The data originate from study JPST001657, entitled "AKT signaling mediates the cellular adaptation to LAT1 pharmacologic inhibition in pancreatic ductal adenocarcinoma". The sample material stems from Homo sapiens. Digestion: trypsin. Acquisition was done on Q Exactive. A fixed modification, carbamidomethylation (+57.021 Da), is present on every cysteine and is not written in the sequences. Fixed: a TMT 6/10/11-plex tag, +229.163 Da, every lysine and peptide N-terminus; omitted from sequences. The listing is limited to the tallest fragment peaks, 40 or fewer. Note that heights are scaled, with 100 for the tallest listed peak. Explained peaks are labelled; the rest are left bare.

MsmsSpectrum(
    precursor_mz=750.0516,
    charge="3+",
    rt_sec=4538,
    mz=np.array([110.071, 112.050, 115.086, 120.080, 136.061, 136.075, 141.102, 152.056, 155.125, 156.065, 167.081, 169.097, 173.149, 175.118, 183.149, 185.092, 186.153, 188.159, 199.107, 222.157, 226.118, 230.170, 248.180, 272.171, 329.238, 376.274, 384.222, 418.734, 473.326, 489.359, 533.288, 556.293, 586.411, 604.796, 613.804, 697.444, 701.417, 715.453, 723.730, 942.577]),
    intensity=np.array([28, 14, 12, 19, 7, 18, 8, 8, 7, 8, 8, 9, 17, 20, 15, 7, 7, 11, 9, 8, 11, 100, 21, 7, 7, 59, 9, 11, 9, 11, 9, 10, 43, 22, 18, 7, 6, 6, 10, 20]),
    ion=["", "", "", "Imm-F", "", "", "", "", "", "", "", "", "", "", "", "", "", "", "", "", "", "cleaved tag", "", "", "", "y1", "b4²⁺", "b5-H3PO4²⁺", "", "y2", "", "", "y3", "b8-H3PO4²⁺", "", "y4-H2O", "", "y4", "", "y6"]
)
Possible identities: {"FSFRS(ph)QEDLNEPIK": "95%", "FS(ph)FRSQEDLNEPIK": "5%"}
The peaks do not settle the modification site.
Molecular formula: C92[13C]8H157N22[15N]2O32P
Calculated mass: 2247.1342 Da
Explained intensity: 49%
Backbone bonds with an ion: 6 of 13
Source protein: CLIP-associating protein 1 (CLASP1, Q7Z460)
Residues: 1192-1205